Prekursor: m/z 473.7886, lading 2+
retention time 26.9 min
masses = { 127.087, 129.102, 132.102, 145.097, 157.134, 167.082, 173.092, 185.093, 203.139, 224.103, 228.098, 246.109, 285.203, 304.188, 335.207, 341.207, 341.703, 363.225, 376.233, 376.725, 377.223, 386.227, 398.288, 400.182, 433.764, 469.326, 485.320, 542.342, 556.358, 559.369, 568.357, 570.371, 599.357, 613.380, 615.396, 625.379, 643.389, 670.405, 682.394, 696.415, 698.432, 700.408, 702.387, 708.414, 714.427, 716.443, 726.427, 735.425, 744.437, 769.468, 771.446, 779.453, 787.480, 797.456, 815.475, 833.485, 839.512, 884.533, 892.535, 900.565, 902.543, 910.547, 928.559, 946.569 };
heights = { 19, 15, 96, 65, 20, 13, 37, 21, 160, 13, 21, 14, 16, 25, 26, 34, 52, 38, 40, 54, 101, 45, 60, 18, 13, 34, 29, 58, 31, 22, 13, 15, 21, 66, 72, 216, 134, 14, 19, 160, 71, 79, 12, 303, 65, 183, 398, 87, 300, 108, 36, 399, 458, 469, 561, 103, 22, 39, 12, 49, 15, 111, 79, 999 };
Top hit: RKISGTTAL (very strong)
Formula: C40H75N13O13 | Monoisotopic mass: 945.5607 Da | Matched intensity: 55% | Backbone bonds with an ion: 7 of 8 | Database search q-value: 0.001 | Stretches of unproven order: R1-K2
Fragment ions: 132.102 = y1, 203.139 = y2, 304.188 = y3, 285.203 = b2, 398.288 = b3, 485.320 = b4, 542.342 = b5, 643.389 = b6, 744.437 = b7, 815.475 = b8, 625.379 = b6-H2O, 726.427 = b7-H2O, 615.396 = a6, 716.443 = a7, 787.480 = a8, 946.569 = parent, 228.098 = int SGT-H2O, 246.109 = int SGT

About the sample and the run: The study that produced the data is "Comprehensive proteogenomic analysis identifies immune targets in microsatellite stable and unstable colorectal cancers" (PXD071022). The biological material was derived from Homo sapiens. Peptides analyzed as is, no protease digest. MS/MS acquired on Orbitrap Ascend.